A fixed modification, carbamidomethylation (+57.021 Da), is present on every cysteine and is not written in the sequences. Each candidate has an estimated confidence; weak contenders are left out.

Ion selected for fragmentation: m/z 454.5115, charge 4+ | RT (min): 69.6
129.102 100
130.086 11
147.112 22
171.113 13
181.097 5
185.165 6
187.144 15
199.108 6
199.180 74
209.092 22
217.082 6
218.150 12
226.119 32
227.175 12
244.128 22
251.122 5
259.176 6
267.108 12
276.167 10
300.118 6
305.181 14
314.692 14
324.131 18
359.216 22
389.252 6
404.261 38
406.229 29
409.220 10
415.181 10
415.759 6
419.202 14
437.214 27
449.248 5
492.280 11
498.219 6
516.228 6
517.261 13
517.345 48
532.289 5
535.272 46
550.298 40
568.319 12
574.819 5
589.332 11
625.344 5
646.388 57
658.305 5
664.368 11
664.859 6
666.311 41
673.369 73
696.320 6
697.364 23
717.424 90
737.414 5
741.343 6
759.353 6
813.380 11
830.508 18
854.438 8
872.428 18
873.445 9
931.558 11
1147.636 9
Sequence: LLDKPTSETLAEITRK (confidence 99%)
Formula: C79H139N21O27
Theoretical neutral mass: 1814.0149 Da
Error: +1.1 ppm
Backbone bonds with an ion: 11 of 15
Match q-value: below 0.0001
Species: Nematostella vectensis
Measured neutral mass: 1814.017 Da
Order not fixed by the main ion series: P5-T6, S7-E8, T14-R15
Fragment assignments: y1 147.112 | y3 404.261 | y4 517.345 | y4^2 259.176 | y5 646.388 | y6 717.424 | y6^2 359.216 | y7 830.508 | y7^2 415.759 | y8 931.558 | y10 1147.636 | y12^2 673.369 | y12^3 449.248 | y13^2 737.414 | b2 227.175 | y1-18 129.102 | y1-17 130.086 | y5-18^2 314.692 | y12-18^2 664.368 | y12-17^2 664.859 | a2 199.180 | int. PT-28 171.113 | int. PT-18 181.097 | int. PT 199.108 | int. SE 217.082 | int. DK 244.128 | int. PTSE 415.181 | int. PTSET 516.228

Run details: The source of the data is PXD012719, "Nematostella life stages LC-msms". Sample organism: Nematostella vectensis. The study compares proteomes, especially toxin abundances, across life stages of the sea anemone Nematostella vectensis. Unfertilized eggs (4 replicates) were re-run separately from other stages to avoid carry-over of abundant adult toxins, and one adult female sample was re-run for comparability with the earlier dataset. Digested with trypsin. Spectra from Q Exactive, fragmentation method HCD.